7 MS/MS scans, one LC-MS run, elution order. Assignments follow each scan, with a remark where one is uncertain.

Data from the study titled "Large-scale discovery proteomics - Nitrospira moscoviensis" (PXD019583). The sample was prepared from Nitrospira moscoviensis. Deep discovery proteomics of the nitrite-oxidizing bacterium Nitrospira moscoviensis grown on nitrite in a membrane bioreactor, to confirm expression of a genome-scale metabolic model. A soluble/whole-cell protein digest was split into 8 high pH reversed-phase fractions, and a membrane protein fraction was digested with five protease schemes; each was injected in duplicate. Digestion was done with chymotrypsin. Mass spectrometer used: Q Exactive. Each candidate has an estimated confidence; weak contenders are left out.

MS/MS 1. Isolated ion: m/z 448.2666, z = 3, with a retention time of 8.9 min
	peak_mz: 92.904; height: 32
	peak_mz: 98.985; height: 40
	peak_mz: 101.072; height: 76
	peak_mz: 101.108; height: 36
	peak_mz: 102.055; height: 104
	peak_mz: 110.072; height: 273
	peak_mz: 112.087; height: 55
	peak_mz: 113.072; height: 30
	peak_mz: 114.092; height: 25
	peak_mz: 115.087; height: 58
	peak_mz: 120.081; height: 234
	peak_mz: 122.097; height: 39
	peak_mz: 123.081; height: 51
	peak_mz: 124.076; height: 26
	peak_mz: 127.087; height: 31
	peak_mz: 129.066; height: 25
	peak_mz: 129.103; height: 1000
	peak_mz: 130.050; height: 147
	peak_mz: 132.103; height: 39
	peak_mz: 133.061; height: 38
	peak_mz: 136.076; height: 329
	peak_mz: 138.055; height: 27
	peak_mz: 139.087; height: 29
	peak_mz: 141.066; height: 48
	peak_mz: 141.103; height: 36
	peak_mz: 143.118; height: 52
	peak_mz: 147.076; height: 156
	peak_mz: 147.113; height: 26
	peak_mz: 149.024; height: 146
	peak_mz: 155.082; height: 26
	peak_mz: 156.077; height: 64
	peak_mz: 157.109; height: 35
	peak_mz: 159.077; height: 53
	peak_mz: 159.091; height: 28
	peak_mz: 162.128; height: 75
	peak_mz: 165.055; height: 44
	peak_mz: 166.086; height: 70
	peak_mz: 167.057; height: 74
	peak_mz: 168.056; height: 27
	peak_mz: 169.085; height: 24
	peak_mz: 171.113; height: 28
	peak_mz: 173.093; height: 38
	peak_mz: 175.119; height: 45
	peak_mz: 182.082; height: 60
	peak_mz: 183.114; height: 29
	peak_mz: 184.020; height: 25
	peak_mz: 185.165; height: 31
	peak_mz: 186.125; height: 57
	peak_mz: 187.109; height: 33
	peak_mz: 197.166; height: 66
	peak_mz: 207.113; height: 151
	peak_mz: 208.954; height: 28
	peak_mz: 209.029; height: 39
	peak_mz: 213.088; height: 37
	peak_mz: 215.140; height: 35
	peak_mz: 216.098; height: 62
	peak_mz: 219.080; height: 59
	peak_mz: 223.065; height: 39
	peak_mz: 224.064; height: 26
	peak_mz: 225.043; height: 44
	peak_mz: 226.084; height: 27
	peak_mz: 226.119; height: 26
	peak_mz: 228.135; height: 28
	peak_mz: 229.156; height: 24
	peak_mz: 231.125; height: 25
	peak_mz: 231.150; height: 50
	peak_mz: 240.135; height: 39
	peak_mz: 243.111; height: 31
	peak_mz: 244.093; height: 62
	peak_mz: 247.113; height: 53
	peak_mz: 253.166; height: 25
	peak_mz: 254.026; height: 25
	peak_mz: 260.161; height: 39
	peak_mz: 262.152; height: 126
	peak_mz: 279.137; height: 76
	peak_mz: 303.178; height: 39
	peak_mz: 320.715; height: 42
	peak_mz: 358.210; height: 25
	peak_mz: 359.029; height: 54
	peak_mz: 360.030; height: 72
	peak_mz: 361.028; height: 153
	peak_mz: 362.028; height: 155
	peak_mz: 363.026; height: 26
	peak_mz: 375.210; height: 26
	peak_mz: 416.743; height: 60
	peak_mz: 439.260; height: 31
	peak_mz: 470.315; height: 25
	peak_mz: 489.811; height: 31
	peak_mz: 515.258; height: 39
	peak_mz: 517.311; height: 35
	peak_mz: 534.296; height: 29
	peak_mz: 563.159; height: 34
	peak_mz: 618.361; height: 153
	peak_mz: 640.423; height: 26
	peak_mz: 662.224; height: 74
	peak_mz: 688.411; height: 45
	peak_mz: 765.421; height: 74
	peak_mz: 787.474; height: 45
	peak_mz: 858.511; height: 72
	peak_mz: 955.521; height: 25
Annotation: none
Best candidate: unidentified

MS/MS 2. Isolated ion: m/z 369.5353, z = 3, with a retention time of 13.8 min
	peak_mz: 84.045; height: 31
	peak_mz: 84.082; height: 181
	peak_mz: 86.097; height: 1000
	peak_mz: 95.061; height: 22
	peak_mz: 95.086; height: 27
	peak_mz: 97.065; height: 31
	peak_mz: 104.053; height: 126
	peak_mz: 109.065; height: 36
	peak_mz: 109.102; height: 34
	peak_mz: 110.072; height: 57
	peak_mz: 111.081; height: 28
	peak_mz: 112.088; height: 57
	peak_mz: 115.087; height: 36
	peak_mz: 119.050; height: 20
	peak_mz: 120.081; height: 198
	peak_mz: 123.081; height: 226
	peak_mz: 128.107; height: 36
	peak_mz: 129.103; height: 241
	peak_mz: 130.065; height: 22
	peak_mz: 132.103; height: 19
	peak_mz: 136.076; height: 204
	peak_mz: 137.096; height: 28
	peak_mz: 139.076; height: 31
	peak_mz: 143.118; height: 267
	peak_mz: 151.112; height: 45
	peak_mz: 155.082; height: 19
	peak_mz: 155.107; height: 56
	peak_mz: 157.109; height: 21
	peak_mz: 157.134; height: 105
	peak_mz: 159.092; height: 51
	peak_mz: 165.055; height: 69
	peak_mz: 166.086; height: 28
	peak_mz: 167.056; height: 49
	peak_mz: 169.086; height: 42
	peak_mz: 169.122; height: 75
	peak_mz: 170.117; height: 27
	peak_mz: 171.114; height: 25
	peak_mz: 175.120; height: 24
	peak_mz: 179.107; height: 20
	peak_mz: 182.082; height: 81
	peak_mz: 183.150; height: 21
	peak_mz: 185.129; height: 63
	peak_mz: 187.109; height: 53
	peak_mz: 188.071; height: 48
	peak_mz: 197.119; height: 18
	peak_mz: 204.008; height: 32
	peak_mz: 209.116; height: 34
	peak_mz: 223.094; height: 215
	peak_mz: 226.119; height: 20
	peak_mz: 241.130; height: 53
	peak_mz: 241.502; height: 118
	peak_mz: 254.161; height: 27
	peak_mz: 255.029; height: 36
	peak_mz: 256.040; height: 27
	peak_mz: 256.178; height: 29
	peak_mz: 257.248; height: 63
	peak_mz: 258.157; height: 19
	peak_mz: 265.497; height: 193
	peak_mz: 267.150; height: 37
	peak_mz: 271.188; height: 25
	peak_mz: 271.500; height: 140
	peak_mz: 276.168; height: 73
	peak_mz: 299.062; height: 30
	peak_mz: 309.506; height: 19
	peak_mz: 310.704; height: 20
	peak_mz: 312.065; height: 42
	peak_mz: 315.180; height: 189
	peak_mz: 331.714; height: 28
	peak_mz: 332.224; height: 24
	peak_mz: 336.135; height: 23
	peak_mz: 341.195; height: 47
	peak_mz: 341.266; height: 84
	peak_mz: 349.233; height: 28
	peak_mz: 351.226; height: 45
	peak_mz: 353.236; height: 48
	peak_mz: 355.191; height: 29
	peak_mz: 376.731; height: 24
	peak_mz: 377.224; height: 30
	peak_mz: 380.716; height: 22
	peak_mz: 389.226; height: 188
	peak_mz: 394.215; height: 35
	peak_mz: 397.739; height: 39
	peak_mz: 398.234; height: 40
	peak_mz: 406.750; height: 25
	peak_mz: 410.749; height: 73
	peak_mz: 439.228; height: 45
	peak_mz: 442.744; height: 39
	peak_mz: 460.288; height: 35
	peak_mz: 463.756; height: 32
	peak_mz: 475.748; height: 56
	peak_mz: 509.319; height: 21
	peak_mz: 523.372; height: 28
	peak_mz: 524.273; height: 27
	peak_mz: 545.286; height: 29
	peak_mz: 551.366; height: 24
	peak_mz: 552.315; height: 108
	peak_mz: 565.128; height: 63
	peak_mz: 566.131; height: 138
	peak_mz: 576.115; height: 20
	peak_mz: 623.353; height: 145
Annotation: 86.097 [immonium L/I] | 136.076 [immonium Y] | 389.226 [b6-NH3++] | 104.053 [immonium M] | 182.082 [y1] | 112.088 [immonium R-NH3] | 475.748 [y7++] | 397.739 [b6++] | 331.714 [b5-NH3++] | 254.161 [b2] | 197.119 [b3-NH3++]
Best candidate: RPRLRDMY
P(correct): 50%

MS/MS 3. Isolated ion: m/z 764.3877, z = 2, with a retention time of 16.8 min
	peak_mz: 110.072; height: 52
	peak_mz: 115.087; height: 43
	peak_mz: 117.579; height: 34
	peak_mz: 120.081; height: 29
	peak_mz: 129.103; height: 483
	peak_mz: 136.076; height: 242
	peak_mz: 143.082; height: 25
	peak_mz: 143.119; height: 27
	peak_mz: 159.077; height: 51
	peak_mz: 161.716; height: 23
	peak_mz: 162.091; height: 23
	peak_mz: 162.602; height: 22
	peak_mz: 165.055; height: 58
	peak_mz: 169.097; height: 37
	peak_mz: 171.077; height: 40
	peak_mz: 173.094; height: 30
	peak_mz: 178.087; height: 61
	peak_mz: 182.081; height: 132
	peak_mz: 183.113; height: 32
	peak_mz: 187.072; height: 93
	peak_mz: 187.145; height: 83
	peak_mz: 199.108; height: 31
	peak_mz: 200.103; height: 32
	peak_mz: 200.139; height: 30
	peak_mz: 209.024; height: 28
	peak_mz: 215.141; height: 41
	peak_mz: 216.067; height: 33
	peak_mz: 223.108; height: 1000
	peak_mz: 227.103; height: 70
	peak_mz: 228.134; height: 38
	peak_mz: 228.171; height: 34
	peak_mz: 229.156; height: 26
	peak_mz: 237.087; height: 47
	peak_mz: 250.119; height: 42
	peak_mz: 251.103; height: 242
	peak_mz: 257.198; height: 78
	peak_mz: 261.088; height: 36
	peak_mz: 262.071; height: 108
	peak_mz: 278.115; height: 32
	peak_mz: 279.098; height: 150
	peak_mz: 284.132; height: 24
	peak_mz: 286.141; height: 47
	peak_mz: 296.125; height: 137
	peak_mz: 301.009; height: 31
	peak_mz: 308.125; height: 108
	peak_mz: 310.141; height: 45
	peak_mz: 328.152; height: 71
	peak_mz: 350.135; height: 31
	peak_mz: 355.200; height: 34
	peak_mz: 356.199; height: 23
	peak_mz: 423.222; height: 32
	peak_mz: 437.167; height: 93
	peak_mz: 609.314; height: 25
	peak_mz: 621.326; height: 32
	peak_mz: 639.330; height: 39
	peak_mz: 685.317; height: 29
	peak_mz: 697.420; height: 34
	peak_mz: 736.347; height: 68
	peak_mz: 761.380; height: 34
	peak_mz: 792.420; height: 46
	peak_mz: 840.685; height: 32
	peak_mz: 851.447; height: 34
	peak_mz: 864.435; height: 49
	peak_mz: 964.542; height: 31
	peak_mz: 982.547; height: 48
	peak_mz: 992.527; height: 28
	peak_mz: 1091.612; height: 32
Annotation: 223.108 [a2] | 136.076 [immonium Y] | 251.103 [b2] | 279.098 [y2-NH3] | 296.125 [y2] | 182.081 [y1] | 308.125 [b3] | 437.167 [b4] | 187.072 [internal GE] | 187.145 [internal TI-CO] | 257.198 [internal KK] | 328.152 [internal PET] | 227.103 [internal PE] | 736.347 [y6] | 159.077 [internal GE-CO] | 864.435 [y7] | 286.141 [internal GEV] | 792.420 [b7] | 310.141 [internal PET-H2O] | 215.141 [internal TI] | 228.134 [internal IN] | 355.200 [internal KPE] | 228.171 [internal VK] | 1091.612 [y9] | 278.115 [y2-H2O] | 350.135 [internal YGE] | 199.108 [internal PE-CO] | 200.139 [internal IN-CO]
Best candidate: SYGEVKKPETINY
P(correct): 98%
Mods: none; Error: -0.5 ppm; Share of listed intensity explained: 63%; Protein match: DNA-directed RNA polymerase subunit beta' (rpoC, A0A0K2G9J9)

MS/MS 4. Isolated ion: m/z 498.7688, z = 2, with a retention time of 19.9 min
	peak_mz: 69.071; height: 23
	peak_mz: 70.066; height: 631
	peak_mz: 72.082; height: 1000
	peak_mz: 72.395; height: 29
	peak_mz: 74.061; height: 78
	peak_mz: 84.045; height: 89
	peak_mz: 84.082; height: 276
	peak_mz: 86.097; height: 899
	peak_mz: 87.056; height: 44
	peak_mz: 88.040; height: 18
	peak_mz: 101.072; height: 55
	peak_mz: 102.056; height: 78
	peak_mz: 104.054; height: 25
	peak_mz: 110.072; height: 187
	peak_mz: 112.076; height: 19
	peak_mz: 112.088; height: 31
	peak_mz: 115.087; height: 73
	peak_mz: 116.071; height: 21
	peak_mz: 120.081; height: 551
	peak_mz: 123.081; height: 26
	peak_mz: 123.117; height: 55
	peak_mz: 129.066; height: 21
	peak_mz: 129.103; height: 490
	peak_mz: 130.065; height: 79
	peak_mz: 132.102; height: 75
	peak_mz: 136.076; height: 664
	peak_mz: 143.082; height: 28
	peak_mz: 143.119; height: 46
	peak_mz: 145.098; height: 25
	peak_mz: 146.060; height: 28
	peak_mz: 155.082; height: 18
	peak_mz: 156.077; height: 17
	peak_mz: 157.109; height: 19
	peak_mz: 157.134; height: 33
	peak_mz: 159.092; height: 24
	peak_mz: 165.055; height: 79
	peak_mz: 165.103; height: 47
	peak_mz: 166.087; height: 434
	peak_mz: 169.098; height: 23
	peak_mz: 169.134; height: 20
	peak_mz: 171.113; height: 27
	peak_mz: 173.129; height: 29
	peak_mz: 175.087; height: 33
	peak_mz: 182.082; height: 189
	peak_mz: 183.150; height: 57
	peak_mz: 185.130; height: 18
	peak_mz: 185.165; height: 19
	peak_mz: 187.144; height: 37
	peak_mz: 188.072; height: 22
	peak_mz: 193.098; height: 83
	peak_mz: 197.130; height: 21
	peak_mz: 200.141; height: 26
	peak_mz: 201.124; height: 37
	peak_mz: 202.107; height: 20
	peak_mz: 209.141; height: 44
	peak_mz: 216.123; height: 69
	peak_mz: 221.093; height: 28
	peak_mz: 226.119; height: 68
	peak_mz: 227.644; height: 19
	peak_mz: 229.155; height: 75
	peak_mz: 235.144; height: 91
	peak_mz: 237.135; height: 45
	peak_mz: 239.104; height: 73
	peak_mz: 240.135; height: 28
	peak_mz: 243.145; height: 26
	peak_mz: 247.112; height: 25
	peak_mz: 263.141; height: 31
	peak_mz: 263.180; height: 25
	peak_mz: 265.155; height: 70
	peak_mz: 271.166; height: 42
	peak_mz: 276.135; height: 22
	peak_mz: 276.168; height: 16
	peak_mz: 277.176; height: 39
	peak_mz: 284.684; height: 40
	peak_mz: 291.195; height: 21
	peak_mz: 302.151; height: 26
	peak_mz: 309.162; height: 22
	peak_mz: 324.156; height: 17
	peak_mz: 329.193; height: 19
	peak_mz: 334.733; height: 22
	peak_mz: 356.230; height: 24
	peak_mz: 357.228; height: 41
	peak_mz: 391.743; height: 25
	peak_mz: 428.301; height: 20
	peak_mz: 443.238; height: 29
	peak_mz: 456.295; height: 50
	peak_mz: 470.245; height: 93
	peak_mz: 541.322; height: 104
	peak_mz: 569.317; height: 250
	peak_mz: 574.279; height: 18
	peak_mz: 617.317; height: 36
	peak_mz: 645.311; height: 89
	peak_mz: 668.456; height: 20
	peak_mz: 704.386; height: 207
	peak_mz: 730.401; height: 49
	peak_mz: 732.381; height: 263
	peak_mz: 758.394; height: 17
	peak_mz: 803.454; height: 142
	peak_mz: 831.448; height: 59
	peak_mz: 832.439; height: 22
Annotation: 72.082 [immonium V] | 136.076 [immonium Y] | 120.081 [immonium F] | 166.087 [y1] | 732.381 [b7] | 569.317 [b6] | 704.386 [a7] | 803.454 [a8] | 541.322 [a6] | 470.245 [b5] | 84.045 [immonium Q-NH3] | 265.155 [y2] | 831.448 [b8] | 101.072 [immonium Q] | 112.088 [immonium R-NH3]
Best candidate: RGAQGVYVF
P(correct): 35%

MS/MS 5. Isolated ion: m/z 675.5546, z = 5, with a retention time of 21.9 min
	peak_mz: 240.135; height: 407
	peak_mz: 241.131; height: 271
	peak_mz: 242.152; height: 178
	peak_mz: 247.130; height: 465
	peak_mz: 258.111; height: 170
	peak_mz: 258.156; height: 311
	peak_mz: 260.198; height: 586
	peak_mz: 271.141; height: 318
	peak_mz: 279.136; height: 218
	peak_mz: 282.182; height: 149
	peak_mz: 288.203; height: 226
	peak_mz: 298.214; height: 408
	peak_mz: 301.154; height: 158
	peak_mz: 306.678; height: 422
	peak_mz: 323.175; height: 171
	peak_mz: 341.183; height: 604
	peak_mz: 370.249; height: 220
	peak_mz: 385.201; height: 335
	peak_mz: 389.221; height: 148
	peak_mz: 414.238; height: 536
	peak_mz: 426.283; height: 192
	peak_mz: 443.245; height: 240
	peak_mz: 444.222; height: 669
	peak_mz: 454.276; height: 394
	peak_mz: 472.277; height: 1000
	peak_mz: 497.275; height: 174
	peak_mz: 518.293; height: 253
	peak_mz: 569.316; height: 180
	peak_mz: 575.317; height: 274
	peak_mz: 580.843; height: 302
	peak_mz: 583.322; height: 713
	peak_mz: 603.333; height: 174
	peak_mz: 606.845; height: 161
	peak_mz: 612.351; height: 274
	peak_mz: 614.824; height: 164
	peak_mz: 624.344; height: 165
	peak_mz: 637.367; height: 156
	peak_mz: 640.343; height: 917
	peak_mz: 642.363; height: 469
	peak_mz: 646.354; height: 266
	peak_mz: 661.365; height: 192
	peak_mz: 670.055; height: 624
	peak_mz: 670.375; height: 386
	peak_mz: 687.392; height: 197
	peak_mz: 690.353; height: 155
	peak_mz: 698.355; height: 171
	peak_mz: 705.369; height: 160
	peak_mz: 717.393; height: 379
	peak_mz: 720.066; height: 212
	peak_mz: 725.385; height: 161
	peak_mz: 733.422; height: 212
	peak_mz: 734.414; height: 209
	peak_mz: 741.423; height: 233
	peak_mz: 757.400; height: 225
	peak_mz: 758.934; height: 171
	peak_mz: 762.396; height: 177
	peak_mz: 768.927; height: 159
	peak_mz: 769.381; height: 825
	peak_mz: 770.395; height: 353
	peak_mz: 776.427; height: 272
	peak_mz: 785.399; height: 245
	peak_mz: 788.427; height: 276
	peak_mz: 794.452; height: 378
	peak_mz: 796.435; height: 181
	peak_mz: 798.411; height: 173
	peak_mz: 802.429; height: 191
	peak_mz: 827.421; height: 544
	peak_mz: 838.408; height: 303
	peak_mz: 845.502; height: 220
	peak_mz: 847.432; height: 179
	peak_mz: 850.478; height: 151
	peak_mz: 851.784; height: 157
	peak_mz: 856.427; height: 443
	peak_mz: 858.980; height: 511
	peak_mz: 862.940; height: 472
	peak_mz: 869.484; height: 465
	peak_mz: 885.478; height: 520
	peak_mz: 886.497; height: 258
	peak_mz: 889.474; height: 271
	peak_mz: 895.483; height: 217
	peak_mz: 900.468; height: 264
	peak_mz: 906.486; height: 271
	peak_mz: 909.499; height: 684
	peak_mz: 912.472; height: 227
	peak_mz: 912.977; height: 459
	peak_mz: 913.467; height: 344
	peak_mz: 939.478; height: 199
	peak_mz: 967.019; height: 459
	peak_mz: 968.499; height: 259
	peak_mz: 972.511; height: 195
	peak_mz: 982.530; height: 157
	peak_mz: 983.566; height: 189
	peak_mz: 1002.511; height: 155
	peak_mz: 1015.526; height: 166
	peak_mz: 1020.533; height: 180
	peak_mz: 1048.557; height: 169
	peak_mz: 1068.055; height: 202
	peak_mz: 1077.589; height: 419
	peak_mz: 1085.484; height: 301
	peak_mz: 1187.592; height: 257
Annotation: 472.277 [y4] | 640.343 [b6] | 769.381 [b7] | 444.222 [b4] | 247.130 [y2] | 856.427 [b8] | 385.201 [b7++] | 271.141 [b5++] | 838.408 [b8-H2O] | 1085.484 [b10] | 612.351 [a6]
Best candidate: ADTRPVESNDTEAGKSSNRRIEIVLYPKDL
P(correct): 90%
Mods: none; Error: +2.7 ppm; Share of listed intensity explained: 19%; Protein match: OmpA-like domain-containing protein (NITMOv2_2507, A0A0K2GD97)

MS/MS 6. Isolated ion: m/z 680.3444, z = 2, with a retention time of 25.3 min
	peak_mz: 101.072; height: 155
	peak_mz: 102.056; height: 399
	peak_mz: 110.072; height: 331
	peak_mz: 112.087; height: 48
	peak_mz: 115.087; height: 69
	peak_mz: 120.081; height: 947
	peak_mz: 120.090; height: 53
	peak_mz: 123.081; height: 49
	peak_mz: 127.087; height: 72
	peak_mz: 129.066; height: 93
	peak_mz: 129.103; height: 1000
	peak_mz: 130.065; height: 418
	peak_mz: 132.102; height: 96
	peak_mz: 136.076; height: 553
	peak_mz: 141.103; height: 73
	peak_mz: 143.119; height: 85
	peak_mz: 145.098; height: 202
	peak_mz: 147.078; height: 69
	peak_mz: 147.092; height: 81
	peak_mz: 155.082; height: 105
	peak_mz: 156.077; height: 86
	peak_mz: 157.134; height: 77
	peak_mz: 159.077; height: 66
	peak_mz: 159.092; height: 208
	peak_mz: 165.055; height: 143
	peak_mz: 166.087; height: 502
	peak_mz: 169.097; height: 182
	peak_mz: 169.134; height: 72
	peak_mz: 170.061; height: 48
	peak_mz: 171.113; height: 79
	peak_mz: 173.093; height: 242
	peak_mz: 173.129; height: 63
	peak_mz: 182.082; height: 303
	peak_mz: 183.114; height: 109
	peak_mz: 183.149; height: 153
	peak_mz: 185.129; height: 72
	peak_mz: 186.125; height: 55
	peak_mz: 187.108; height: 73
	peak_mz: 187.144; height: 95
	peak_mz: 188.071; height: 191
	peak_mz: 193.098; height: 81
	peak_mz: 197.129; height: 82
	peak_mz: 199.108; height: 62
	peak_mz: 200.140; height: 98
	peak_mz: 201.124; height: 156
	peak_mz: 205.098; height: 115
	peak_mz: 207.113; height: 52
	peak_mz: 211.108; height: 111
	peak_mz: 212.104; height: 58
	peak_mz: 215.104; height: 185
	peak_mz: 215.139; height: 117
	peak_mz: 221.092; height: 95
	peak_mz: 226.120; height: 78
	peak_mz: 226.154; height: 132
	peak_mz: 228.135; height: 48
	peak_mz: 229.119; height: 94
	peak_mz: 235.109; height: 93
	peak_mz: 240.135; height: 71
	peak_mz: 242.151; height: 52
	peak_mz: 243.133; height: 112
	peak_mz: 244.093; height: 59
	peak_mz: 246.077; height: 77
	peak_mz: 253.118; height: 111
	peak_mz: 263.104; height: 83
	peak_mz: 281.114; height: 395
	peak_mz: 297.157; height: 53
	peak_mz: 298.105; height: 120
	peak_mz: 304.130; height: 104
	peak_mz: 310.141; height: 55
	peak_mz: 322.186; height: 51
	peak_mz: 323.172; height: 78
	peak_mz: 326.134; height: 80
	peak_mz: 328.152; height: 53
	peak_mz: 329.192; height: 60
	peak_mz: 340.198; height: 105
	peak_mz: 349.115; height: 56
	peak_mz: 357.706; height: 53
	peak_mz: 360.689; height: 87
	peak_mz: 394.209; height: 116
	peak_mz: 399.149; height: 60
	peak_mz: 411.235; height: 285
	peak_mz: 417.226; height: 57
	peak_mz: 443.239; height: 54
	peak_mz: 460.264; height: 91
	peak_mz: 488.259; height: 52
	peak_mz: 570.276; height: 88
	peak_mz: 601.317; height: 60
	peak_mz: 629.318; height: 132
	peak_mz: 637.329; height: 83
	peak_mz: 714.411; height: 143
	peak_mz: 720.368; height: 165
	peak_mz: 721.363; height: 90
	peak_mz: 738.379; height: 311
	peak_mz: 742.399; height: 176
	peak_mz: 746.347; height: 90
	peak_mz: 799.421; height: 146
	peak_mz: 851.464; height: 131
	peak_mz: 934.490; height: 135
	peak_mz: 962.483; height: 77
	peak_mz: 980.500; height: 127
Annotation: 120.081 [immonium F] | 166.087 [y1] | 102.056 [immonium E] | 281.114 [y2] | 738.379 [b7] | 411.235 [b4] | 720.368 [b7-H2O] | 851.464 [b8] | 980.500 [b9] | 394.209 [b4-NH3] | 340.198 [b3] | 570.276 [internal PETIE] | 360.689 [b7-H2O++] | 263.104 [y2-H2O] | 637.329 [b6] | 323.172 [b3-NH3] | 212.104 [b2] | 417.226 [b8-H2O++] | 310.141 [internal PET-H2O] | 328.152 [internal PET] | 322.186 [b3-H2O]
Best candidate: NPKAPETIEVDF
P(correct): 99%
Mods: none; Error: +1.8 ppm; Share of listed intensity explained: 30%; Protein match: Plastocyanin-like domain-containing protein (NITMOv2_3660, A0A0K2GHG0)

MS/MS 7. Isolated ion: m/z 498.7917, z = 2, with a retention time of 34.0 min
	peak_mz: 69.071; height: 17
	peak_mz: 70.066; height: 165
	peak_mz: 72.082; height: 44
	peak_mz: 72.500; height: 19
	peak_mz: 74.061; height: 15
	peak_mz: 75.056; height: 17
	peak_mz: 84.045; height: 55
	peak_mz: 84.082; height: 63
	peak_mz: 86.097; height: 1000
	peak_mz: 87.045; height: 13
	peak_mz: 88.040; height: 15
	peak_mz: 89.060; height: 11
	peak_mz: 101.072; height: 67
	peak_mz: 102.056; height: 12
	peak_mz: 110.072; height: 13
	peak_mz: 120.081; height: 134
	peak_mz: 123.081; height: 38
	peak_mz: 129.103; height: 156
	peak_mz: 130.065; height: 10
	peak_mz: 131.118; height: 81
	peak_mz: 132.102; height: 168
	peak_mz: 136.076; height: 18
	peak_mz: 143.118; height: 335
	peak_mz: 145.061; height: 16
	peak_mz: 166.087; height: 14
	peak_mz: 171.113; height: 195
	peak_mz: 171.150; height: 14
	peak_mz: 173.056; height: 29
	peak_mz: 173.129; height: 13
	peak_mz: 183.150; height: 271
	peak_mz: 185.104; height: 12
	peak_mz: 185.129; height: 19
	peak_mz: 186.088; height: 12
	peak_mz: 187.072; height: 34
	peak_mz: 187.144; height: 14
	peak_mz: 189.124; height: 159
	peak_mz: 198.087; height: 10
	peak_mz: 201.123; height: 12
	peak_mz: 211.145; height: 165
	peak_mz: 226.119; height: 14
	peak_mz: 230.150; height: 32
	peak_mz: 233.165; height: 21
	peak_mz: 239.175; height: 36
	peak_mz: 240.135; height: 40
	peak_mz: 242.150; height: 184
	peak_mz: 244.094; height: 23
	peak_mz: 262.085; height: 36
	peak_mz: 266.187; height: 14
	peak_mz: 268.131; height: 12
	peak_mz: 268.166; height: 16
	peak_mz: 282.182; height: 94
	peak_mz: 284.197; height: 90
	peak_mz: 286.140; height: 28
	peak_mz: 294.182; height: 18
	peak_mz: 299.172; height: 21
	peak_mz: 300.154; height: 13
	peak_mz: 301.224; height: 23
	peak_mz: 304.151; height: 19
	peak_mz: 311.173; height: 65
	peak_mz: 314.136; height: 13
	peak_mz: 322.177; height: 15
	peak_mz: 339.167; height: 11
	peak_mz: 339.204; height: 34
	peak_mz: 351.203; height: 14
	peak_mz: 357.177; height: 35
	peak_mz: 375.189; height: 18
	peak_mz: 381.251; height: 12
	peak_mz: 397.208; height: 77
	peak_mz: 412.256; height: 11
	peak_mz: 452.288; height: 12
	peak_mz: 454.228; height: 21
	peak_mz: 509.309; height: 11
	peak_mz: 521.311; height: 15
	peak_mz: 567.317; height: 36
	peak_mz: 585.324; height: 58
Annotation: 86.097 [immonium L/I] | 143.118 [a2] | 183.150 [internal PI-CO] | 171.113 [b2] | 242.150 [internal LQ] | 132.102 [y1] | 211.145 [internal PI] | 70.066 [immonium P] | 189.124 [y2] | 282.182 [internal PIA] | 284.197 [b3] | 397.208 [internal PIAD] | 101.072 [immonium Q] | 585.324 [y6] | 84.045 [immonium Q-NH3] | 567.317 [y6-H2O] | 357.177 [y4-H2O] | 339.204 [internal LQP] | 187.072 [internal AD] | 173.056 [internal DG] | 286.140 [y3-H2O] | 244.094 [internal ADG] | 454.228 [internal PIADG] | 185.129 [internal IA] | 304.151 [y3] | 375.189 [y4] | 145.061 [internal DG-CO] | 88.040 [immonium D] | 266.187 [b3-H2O] | 226.119 [internal QP] | 300.154 [internal IAD] | 452.288 [internal ILQP] | 412.256 [b4] | 509.309 [b5]
Best candidate: GILQPIADGL
P(correct): 99%
Mods: none; Error: +3.7 ppm; Share of listed intensity explained: 75%; Protein match: NADH-quinone oxidoreductase subunit H (nuoH, A0A0K2G7P7)